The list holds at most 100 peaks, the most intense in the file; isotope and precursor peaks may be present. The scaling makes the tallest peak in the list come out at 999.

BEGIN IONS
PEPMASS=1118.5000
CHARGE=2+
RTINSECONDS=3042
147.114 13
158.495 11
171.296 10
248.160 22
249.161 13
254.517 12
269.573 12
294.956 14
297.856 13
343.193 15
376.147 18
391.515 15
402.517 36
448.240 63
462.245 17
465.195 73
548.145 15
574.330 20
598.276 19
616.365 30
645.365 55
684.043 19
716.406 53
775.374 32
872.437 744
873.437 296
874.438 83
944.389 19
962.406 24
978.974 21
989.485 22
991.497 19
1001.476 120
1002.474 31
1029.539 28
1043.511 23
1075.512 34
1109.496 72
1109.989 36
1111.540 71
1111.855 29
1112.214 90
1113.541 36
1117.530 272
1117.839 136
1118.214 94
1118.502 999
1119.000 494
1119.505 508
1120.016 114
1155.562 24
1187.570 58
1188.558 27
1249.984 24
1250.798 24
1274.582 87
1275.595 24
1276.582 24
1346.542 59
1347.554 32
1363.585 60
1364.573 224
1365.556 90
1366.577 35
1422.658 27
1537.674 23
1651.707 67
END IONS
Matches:
1. LN(+0.98)GAEVDDFSWEPPTEAETK, probability 0.90
Mods: deamidation on N2 | Elemental formula: C98H142N22O38 | Theoretical neutral mass: 2234.9855 Da | Backbone bonds with an ion: 9 of 19 | Source protein: Protein ZNRD2 (ZNRD2, O60232) | Residues: 3-22 | Measured neutral mass: 2234.985 Da | Residues the ladder does not order: L1-V6, D7-F9, P14-E16, A17-E18
Marked peaks:
147.11  y1
248.16  y2
448.24  y4
775.37  y7
872.44  y8
873.44  y8 iso1
874.44  y8 iso2
944.39  b9-18
962.41  b9
1001.48  y9
1002.47  y9 iso1
1109.50  prec-18^2
1109.99  prec-18^2 iso1
1118.50  prec^2
1119.00  prec^2 iso1
1119.51  prec^2 iso2
1120.02  prec^2 iso3
1187.57  y10
1274.58  y11
1275.60  y11 iso1
1346.54  b12-18
1347.55  b12-18 iso1
1364.57  b12
1651.71  y14

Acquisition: Organism: Homo sapiens. The technique used to fragment the peptides was HCD.